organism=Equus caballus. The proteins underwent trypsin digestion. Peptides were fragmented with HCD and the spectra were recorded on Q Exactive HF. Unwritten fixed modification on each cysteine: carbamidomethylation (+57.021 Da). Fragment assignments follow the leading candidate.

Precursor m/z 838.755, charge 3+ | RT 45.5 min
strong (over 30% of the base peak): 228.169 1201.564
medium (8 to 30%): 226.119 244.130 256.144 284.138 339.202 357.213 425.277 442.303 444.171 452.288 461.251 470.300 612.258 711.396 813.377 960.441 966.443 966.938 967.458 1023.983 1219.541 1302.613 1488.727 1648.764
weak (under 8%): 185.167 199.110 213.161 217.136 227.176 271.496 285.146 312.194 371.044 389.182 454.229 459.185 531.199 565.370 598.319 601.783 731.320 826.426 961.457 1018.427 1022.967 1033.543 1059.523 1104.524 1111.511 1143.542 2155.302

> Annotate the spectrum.
1201.56 is y10, 1302.61 is y11, 966.94 is y16++ isotope, 226.12 is b3-H2O, 357.21 is b4, 470.30 is b5, 966.44 is y16++, 444.17 is internal PWC, 452.29 is b5-H2O, 442.30 is a5, 244.13 is b3, 461.25 is y4, 339.20 is b4-H2O, 1648.76 is y14, 1488.73 is y13, 711.40 is y6, 731.32 is internal PWCSVT, 565.37 is b6-H2O, 826.43 is y7, 598.32 is y5, 1022.97 is y17++, 1104.52 is y9

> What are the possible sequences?
GSVLLIPWCSVTPDYDLHGAWK
How sure: 0.99

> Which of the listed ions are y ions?
y4, y5, y6, y7, y9, y10, y11, y13, y14, y16 and y17.

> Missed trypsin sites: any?
No missed cleavages.